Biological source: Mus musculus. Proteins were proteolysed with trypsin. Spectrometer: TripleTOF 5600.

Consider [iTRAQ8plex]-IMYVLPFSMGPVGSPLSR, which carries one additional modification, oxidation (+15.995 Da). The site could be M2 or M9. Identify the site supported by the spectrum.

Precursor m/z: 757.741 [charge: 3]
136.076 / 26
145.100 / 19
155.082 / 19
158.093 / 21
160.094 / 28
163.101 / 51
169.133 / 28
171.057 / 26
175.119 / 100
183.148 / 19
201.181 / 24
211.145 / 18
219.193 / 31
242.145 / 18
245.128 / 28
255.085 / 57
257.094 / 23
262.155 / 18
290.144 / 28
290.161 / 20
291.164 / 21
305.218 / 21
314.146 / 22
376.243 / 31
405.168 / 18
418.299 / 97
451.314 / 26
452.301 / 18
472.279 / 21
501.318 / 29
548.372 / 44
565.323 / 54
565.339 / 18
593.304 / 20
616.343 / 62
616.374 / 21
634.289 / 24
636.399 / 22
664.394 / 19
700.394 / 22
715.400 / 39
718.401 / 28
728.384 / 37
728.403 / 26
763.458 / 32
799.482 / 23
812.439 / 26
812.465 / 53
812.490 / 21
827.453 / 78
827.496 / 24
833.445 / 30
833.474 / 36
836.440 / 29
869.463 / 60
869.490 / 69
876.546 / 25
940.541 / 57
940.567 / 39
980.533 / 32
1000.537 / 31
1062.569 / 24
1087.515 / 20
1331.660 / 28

The ions b4 at 827.453, b5 at 940.541 and y10 at 1000.537 fit M2 and not M9. The site of modification is M2; the peptide is [iTRAQ8plex]-IM[Oxidation]YVLPFSMGPVGSPLSR.

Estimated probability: 99%
Labelled peaks: 136.076 Y immonium, 158.093 y1-NH3, 175.119 y1, 245.128 y2-NH3, 262.155 y2, 418.299 b1, 472.279 y4, 565.339 b2, 616.343 y6, 700.394 a3, 715.400 y7, 728.403 b3, 812.465 y8, 827.453 b4, 869.490 y9, 940.541 b5, 1000.537 y10, 1331.660 y13